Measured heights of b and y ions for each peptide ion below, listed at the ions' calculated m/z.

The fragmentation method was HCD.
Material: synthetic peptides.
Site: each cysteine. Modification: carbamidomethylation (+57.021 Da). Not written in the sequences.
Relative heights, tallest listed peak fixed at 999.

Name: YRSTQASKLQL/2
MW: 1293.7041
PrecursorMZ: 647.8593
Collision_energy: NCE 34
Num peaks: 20
132.1019 49 y1
260.1605 372 y2
318.6586 27 b5^2
320.1717 76 b2
373.2445 93 y3
397.6932 21 b7^2
407.2037 35 b3
461.7407 95 b8^2
501.3395 70 y4
508.2514 193 b4
518.2827 821 b9^2
582.3120 489 b10^2
588.3715 45 y5
636.3100 234 b5
659.4086 23 y6
707.3471 577 b6
794.3792 791 b7
922.4741 999 b8
975.5469 25 y9
1035.5582 615 b9

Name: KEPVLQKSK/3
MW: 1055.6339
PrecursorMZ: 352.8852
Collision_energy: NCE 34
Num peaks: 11
147.1128 999 y1
234.1448 946 y2
258.1448 612 b2
355.1976 340 b3
362.2398 569 y3
400.2554 82 y7^2
454.2660 787 b4
490.2984 358 y4
567.3501 107 b5
603.3824 632 y5
702.4509 192 y6

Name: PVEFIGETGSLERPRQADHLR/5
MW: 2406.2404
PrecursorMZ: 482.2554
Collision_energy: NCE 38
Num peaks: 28
175.1190 529 y1
197.1284 630 b2
213.1346 21 y3^2
288.2030 76 y2
326.1711 963 b3
383.5514 135 y9^3
425.2619 760 y3
426.5656 19 y10^3
464.2603 23 y11^3
473.2395 635 b4
493.2709 91 y12^3
496.7729 165 y8^2
512.2781 426 y13^3
540.2889 125 y4
545.9606 738 y14^3
574.8234 74 y9^2
586.3235 21 b5
588.9749 233 y15^3
607.9820 999 y16^3
611.3260 69 y5
623.3269 24 b17^3
639.3447 28 y10^2
645.6767 120 y17^3
707.3555 28 b19^3
739.3846 78 y6
739.4028 78 y12^2
818.4373 65 y14^2
911.4694 29 y16^2

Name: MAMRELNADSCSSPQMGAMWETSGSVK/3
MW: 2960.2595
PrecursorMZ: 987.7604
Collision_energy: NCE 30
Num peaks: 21
147.1128 182 y1
477.2667 239 y5
516.7337 282 b9^2
560.2497 129 b10^2
578.3144 374 y6
707.3570 383 y7
732.3531 318 b6
754.8472 635 y14^2
846.3961 276 b7
893.4363 760 y8
917.4332 276 b8
1024.4768 609 y9
1032.4601 674 b9
1095.5139 237 y10
1119.4922 276 b10
1152.5354 999 y11
1236.5275 124 y23^2
1283.5759 704 y12
1366.5548 254 b12
1453.5868 634 b13
1508.6873 479 y14

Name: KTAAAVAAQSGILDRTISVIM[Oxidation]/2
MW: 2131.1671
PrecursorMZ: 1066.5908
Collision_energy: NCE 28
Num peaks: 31
166.0532 155 y1
230.1499 40 b2
279.1373 240 y2
301.1870 56 b3
372.2242 95 b4
378.2057 30 y3
443.2613 207 b5
465.2378 126 y4
542.3297 487 b6
613.3668 293 b7
684.4039 254 b8
777.9335 77 b16^2
812.4625 207 b9
834.4756 223 b17^2
835.4706 163 y7
877.9916 223 b18^2
899.4945 162 b10
927.5258 725 b19^2
950.4976 110 y8
956.5160 38 b11
984.0678 999 b20^2
1063.5817 147 y9
1069.6000 91 b12
1176.6656 48 y10
1182.6841 60 b13
1233.6871 143 y11
1297.7111 52 b14
1320.7191 155 y12
1448.7777 90 y13
1519.8148 108 y14
1590.8519 81 y15